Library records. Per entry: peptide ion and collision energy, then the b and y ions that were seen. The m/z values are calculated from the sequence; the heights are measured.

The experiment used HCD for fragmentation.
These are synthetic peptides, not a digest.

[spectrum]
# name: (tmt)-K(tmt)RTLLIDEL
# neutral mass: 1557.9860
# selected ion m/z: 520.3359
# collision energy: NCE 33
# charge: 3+
714.453 / 0.71 <b8²⁺>
649.932 / 1.00 <b7²⁺>
592.418 / 0.29 <b6²⁺>
535.876 / 0.20 <b5²⁺>
479.334 / 0.04 <b4²⁺>
376.171 / 0.01 <y3>
261.145 / 0.03 <y2>
132.102 / 0.26 <y1>

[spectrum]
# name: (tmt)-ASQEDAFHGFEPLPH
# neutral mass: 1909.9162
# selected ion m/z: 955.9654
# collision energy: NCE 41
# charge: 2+
1319.622 / 0.01 <b10>
1172.553 / 0.06 <b9>
1115.532 / 0.07 <b8>
978.473 / 0.66 <b7>
933.458 / 0.02 <y8>
831.405 / 0.74 <b6>
773.362 / 0.01 <b12²⁺>
760.367 / 1.00 <b5>
724.836 / 0.06 <b11²⁺>
660.315 / 0.04 <b10²⁺>
645.341 / 0.15 <b4>
586.780 / 0.39 <b9²⁺>
558.270 / 0.23 <b8²⁺>
516.298 / 0.17 <b3>
463.266 / 0.06 <y4>
388.239 / 0.13 <b2>
366.214 / 0.02 <y3>
301.207 / 0.18 <b1>
253.130 / 0.89 <y2>
156.077 / 0.88 <y1>

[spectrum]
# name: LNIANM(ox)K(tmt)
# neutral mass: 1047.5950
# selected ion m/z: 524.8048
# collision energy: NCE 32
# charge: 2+
935.518 / 0.02 <y6>
708.391 / 0.54 <y4>
637.354 / 0.45 <y3>
523.311 / 0.19 <y2>
468.263 / 0.02 <y6²⁺>
412.255 / 0.03 <b4>
411.241 / 0.12 <y5²⁺>
376.276 / 0.40 <y1>
354.699 / 0.10 <y4²⁺>
341.218 / 0.22 <b3>
228.134 / 1.00 <b2>

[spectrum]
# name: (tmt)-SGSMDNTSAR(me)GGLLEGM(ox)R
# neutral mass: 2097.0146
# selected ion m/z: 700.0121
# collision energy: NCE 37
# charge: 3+
1080.483 / 0.07 <b9>
1009.446 / 0.08 <b8>
962.459 / 0.09 <b17²⁺>
922.414 / 0.10 <b7>
888.941 / 0.21 <b16²⁺>
860.430 / 0.36 <b15²⁺>
848.429 / 0.10 <y8>
821.366 / 0.23 <b6>
795.909 / 0.19 <b14²⁺>
791.408 / 0.03 <y7>
739.367 / 0.23 <b13²⁺>
707.323 / 1.00 <b5>
696.357 / 0.10 <y13²⁺>
682.825 / 0.08 <b12²⁺>
654.314 / 0.15 <b11²⁺>
625.803 / 0.10 <b10²⁺>
592.296 / 0.25 <b4>
508.218 / 0.03 <y4>
461.256 / 0.24 <b3>
379.176 / 0.21 <y3>
374.224 / 0.11 <b2>
317.202 / 0.21 <b1>
175.119 / 0.74 <y1>

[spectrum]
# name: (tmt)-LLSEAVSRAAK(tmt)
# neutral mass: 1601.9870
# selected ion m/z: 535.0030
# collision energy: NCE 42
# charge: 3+
1260.747 / 0.06 <y10>
1147.663 / 0.09 <y9>
1060.631 / 0.02 <y8>
931.589 / 0.05 <y7>
929.551 / 0.06 <b7>
860.552 / 0.03 <y6>
842.518 / 0.22 <b6>
761.483 / 0.07 <y5>
743.450 / 0.91 <b5>
674.451 / 0.04 <y4>
672.413 / 1.00 <b4>
630.877 / 0.51 <y10²⁺>
614.367 / 0.06 <b10²⁺>
578.848 / 0.04 <b9²⁺>
574.335 / 0.35 <y9²⁺>
543.370 / 0.28 <b3>
530.819 / 0.05 <y8²⁺>
518.350 / 0.91 <y3>
466.298 / 0.64 <y7²⁺>
456.338 / 0.40 <b2>
447.313 / 0.68 <y2>
430.779 / 0.04 <y6²⁺>
381.245 / 0.11 <y5²⁺>
376.276 / 0.55 <y1>
343.254 / 0.70 <b1>
337.729 / 0.07 <y4²⁺>

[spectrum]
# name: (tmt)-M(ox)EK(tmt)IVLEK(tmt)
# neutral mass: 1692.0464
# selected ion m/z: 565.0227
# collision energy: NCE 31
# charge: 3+
830.555 / 0.22 <y5>
717.471 / 0.62 <y4>
659.396 / 0.42 <b7²⁺>
658.931 / 0.45 <y7²⁺>
618.402 / 0.91 <y3>
594.875 / 0.41 <b6²⁺>
594.410 / 0.54 <y6²⁺>
538.333 / 1.00 <b5²⁺>
506.248 / 0.15 <b2>
505.318 / 0.61 <y2>
488.799 / 0.50 <b4²⁺>
432.257 / 0.21 <b3²⁺>
376.276 / 0.50 <y1>

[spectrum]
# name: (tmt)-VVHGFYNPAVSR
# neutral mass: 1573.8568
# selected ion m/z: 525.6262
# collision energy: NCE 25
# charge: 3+
1010.505 / 0.14 <y9>
953.484 / 0.07 <y8>
932.519 / 0.05 <b6>
806.416 / 0.37 <y7>
769.456 / 0.05 <b5>
643.352 / 0.40 <y6>
622.387 / 0.10 <b4>
607.830 / 0.10 <b9²⁺>
565.366 / 0.20 <b3>
529.309 / 0.91 <y5>
523.785 / 1.00 <b7²⁺>
466.763 / 0.37 <b6²⁺>
432.257 / 0.08 <y4>
428.307 / 0.12 <b2>
385.232 / 0.67 <b5²⁺>
361.219 / 0.05 <y3>
322.180 / 0.05 <y6²⁺>
311.697 / 0.61 <b4²⁺>
283.187 / 0.30 <b3²⁺>
265.158 / 0.15 <y5²⁺>
262.151 / 0.03 <y2>

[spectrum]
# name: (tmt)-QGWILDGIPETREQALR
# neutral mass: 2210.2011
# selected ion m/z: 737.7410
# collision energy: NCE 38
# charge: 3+
1269.691 / 0.02 <y11>
1112.630 / 0.03 <b8>
1099.585 / 0.03 <y9>
1019.052 / 0.03 <b16²⁺>
999.546 / 0.17 <b7>
962.510 / 0.03 <b15²⁺>
942.525 / 0.24 <b6>
927.497 / 0.09 <y16²⁺>
926.991 / 0.02 <b14²⁺>
898.986 / 0.01 <y15²⁺>
873.490 / 0.01 <y7>
827.498 / 0.04 <b5>
805.947 / 0.03 <y14²⁺>
749.405 / 0.03 <y13²⁺>
714.414 / 0.24 <b4>
692.863 / 0.02 <y12²⁺>
635.349 / 1.00 <y11²⁺>
616.341 / 0.06 <y5>
606.838 / 0.02 <y10²⁺>
601.330 / 0.25 <b3>
550.296 / 0.17 <y9²⁺>
487.299 / 0.08 <y4>
437.249 / 0.37 <y7²⁺>
415.250 / 0.11 <b2>
386.725 / 0.01 <y6²⁺>
359.240 / 0.04 <y3>
358.229 / 0.18 <b1>
288.203 / 0.02 <y2>
175.119 / 0.39 <y1>

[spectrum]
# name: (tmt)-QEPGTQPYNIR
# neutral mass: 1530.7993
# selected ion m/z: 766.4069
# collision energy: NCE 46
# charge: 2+
1174.585 / 0.02 <y10>
1045.542 / 0.26 <y9>
967.505 / 0.02 <b7>
948.490 / 0.04 <y8>
891.468 / 0.03 <y7>
870.452 / 0.19 <b6>
790.421 / 0.04 <y6>
742.393 / 0.18 <b5>
662.362 / 0.26 <y5>
641.346 / 0.24 <b4>
584.324 / 0.07 <b3>
565.309 / 0.03 <y4>
487.271 / 0.97 <b2>
402.246 / 0.08 <y3>
358.229 / 1.00 <b1>
288.203 / 0.17 <y2>
175.119 / 0.81 <y1>

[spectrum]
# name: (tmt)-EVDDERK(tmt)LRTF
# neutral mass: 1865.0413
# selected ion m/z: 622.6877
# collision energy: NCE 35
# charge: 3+
893.577 / 0.01 <y5>
817.378 / 0.02 <b5>
754.425 / 0.02 <y10²⁺>
688.335 / 0.52 <b4>
647.377 / 0.19 <y8²⁺>
589.864 / 1.00 <y7²⁺>
573.308 / 0.23 <b3>
536.319 / 0.01 <y4>
525.343 / 0.09 <y6²⁺>
487.243 / 0.01 <b6²⁺>
458.281 / 0.03 <b2>
359.213 / 0.06 <b1>

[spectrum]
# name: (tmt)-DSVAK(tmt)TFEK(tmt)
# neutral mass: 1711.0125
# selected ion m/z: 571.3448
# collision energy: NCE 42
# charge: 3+
753.434 / 0.30 <y4>
684.419 / 0.23 <y8²⁺>
668.879 / 0.10 <b8²⁺>
652.387 / 0.21 <y3>
640.903 / 0.07 <y7²⁺>
604.358 / 0.09 <b7²⁺>
602.335 / 0.23 <b4>
591.368 / 0.16 <y6²⁺>
555.850 / 0.06 <y5²⁺>
531.298 / 0.26 <b3>
530.824 / 0.10 <b6²⁺>
505.318 / 0.22 <y2>
480.300 / 0.12 <b5²⁺>
432.229 / 0.31 <b2>
376.276 / 1.00 <y1>
345.197 / 0.41 <b1>

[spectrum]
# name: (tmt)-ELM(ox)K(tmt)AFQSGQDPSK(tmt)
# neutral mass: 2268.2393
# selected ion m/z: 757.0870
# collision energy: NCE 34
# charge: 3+
947.500 / 0.06 <y7>
860.468 / 0.04 <y6>
855.450 / 0.09 <b11²⁺>
825.964 / 0.01 <y11²⁺>
803.446 / 0.01 <y5>
797.937 / 0.01 <b10²⁺>
705.397 / 0.03 <b8²⁺>
675.387 / 0.07 <y4>
661.881 / 0.04 <b7²⁺>
597.852 / 0.03 <b6²⁺>
560.361 / 1.00 <y3>
524.317 / 0.04 <b5²⁺>
488.799 / 0.01 <b4²⁺>
472.297 / 0.06 <b2>
463.308 / 0.06 <y2>
402.227 / 0.01 <y5²⁺>
376.276 / 0.15 <y1>
359.213 / 0.15 <b1>
280.684 / 0.03 <y3²⁺>